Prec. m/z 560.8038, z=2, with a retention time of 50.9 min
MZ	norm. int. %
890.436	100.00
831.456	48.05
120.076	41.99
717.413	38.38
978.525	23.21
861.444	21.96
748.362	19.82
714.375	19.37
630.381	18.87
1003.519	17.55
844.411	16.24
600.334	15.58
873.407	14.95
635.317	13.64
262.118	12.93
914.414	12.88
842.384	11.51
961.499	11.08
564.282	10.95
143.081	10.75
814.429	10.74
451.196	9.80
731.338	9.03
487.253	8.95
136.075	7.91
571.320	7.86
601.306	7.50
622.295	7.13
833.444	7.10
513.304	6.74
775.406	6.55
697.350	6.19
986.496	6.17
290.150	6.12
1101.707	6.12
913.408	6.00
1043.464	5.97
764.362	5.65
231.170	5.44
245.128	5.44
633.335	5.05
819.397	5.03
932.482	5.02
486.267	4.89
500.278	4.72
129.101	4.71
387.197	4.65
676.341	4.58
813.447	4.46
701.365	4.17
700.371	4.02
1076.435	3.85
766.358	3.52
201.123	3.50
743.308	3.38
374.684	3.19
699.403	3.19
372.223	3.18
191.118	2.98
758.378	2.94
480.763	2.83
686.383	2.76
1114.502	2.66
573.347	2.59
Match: AAFNSGKVDIV, confident, 99%
Modified residues: none
Chemical formula: C50H81N13O16
Calculated mass: 1119.5924 Da
Precursor error: +0.6 ppm
Observed mass: 1119.593 Da
Peptide ends: one end was not made by the enzyme
Fragment matches: {"y2": 231.17, "y6": 630.38, "y7": 717.41, "y8": 831.46, "y9": 978.53, "b2": 143.08, "b3": 290.15, "b7": 676.34, "b8": 775.41, "b9": 890.44, "b10": 1003.52, "y7-H2O": 699.40, "y8-H2O": 813.45, "y8-NH3": 814.43, "y9-NH3": 961.50, "y9-H2O++": 480.76, "b8-NH3": 758.38, "b9-NH3": 873.41, "b10-NH3": 986.50, "internal FN": 262.12, "internal SGKV": 372.22, "internal NSGK": 387.20}

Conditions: Taxon: Homo sapiens. Proteomic characterisation of human kidney matrix stones to describe their protein composition. Three stones from patients with nephrolithiasis were each analysed in up to three technical replicate LC-MS/MS runs, without a comparison group. The peptides come from proteins digested with trypsin. What were the spectra measured on? Orbitrap Fusion.